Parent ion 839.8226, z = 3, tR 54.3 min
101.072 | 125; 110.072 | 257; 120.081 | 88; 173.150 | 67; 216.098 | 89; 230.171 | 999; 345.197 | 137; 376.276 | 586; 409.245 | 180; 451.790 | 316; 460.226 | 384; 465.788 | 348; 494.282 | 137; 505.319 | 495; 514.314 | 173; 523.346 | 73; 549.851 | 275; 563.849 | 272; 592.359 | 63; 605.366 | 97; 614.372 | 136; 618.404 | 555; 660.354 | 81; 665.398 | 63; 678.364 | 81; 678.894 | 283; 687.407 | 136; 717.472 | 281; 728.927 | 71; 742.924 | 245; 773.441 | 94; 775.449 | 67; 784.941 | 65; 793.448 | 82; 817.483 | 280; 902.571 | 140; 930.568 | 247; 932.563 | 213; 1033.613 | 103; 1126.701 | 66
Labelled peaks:
230.171  tag ion
376.276  y1
618.404  y3
505.319  y2
460.226  b2
465.788  b4++
678.894  b8++
717.472  y4
817.483  b3
563.849  b6++
930.568  b4
742.924  b9++
932.563  y6
409.245  b3++
514.314  b5++
902.571  a4
345.197  b1
614.372  b7++
101.072  Imm-Q
1033.613  y7
605.366  b7-H2O++
216.098  internal SQ
793.448  b10++
784.941  b10-NH3++
Peptide call: (tmt)-DDK(tmt)IPVTEQTSQVIEK(tmt) (99%)
PTMs: a TMT 6/10/11-plex tag on the N-terminus, a TMT 6/10/11-plex tag on K3 and a TMT 6/10/11-plex tag on K16
Calculated monoisotopic mass: 2516.4306 Da
Error: +6.1 ppm
Intensity explained: 77%
Bond coverage: 14 of 15
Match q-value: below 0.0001
Protein match: Endoplasmic reticulum junction formation protein lunapark (Lnpk, Q7TQ95)
Position in protein: 363-378
Taxon: Mus musculus
Precursor neutral mass: 2516.446 Da
Stretches of unproven order: S11-Q12

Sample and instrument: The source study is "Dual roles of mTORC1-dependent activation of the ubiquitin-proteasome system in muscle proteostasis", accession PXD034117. The sample analysed here came from Mus musculus. Experimental condition: material: skeletal muscle. The protein sample was treated with trypsin for digestion. Acquisition was done on Q Exactive HF.